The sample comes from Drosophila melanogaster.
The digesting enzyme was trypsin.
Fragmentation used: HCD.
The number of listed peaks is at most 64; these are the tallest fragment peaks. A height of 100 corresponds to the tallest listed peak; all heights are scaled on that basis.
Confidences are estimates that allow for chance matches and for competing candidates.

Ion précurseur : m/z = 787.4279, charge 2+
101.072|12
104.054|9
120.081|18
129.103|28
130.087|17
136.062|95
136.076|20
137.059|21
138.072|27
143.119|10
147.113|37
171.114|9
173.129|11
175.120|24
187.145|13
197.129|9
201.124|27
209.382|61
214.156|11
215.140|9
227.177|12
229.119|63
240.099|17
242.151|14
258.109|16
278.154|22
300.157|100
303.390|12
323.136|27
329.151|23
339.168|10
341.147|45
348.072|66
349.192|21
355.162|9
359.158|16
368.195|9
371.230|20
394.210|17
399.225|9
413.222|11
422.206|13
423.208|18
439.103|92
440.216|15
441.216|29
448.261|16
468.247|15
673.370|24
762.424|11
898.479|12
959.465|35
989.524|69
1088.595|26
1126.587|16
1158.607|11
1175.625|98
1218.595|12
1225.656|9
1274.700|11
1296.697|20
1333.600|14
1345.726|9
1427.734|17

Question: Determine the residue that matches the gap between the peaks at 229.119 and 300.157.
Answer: The distance between the peaks is 71.038, which fits the residue mass of alanine (A), 71.037.

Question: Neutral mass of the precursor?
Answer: The expression (m/z − 1.00728) × 2 evaluates to 1572.841 Da.

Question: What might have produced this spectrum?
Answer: IDAVSVGNVRDVAMK (99%)

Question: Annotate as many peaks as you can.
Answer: 300.157 b_3; 1175.625 y_11; 989.524 y_9; 229.119 b_2; 147.113 y_1; 129.103 y_1-H2O; 201.124 a_2; 1088.595 y_10; 673.370 y_13^2+; 278.154 y_2; 349.192 y_3; 1296.697 b_13; 371.230 a_4; 1427.734 b_14; 130.087 y_1-NH3; 1126.587 b_11; 448.261 y_4; 468.247 b_5-H2O; 1274.700 y_12; 1158.607 y_11-NH3; 143.119 internal-AV-CO; 171.114 internal-AV; 1225.656 b_12; 104.054 imm M; 1345.726 y_13; 399.225 b_4

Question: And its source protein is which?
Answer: Mitochondrial-processing peptidase subunit beta (UQCR-C1, Q9VFF0), residues 423 to 437.

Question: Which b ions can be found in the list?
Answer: b2, b3, b4, b11, b12, b13 and b14.